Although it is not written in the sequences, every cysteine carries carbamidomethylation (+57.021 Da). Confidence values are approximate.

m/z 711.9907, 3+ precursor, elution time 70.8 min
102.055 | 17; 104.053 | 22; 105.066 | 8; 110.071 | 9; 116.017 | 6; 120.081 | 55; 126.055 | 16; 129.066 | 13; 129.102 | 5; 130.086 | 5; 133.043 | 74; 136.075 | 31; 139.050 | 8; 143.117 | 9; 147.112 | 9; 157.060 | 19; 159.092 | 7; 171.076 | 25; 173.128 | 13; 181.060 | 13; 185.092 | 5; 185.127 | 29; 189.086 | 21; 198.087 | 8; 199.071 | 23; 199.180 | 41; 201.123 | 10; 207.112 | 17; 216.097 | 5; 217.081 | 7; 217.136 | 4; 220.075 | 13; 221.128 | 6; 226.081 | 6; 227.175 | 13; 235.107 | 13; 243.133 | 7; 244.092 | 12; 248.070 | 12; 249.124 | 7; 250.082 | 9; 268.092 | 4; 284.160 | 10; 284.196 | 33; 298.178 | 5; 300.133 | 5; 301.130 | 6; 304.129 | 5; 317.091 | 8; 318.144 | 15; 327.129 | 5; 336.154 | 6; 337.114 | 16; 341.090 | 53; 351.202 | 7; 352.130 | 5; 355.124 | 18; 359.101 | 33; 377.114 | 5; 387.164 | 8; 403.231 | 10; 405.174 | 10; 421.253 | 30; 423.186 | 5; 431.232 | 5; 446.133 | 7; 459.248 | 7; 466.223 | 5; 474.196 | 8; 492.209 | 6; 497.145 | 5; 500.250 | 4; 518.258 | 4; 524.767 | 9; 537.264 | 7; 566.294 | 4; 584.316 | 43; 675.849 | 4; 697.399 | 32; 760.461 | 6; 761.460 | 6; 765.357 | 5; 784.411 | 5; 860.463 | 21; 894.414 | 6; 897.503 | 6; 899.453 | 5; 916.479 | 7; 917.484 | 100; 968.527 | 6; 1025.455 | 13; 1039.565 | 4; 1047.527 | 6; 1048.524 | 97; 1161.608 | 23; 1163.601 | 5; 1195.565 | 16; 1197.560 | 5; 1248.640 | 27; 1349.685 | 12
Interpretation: ESCSSSFTSIMGYLYHVR[Label:13C(6)15N(4)]
P(correct): 0.99
Precursor mass error: -1.5 ppm
Share of listed intensity explained: 61%
Backbone bonds with an ion: 13 of 17
From protein: Zinc finger protein 512 (ZNF512, Q96ME7)
Position in protein: 256-273
Precursor neutral mass: 2132.950 Da
Order taken from the database: E1-S2, S4-F7
Explained peaks: 917.484 y7, 1048.524 y8, 133.043 Imm-C(cam), 120.081 Imm-F, 584.316 y4, 284.196 y2, 359.101 b3-H2O, 697.399 y5, 136.075 Imm-Y, 421.253 y3, 185.127 y1, 1248.640 y10, 1161.608 y9, 199.071 b2-H2O, 104.053 Imm-M, 860.463 y6, 189.086 a2, 102.055 a1, 207.112 int. SF-CO, 318.144 int. SFT-H2O, 173.128 int. SI-CO, 220.075 int. SC-CO, 235.107 int. SF, 1349.685 y11, 248.070 int. SC, 201.123 int. SI, 524.767 y8²⁺, 110.071 Imm-H, 217.081 b2, 459.248 y7²⁺, 446.133 b4-H2O, 249.124 int. FT, 221.128 int. FT-CO, 301.130 int. YH, 336.154 int. SFT, 352.130 int. MGY, 423.186 int. SSFT, 377.114 b3

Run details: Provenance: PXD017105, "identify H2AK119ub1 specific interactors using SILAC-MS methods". Material from Homo sapiens was analysed. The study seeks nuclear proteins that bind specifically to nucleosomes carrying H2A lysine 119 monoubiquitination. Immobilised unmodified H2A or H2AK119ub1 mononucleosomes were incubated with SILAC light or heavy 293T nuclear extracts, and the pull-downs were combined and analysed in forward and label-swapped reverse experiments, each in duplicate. Recorded for this sample: strain: HEK293T; material: nuclear extract pull-down; extract: mononucleosome pull-down, in-gel digest; bait: H2AK119ub1 mononucleosome and unmodified H2A mononucleosome mixed. The protein sample was treated with trypsin for digestion. Acquisition: HCD on Q Exactive.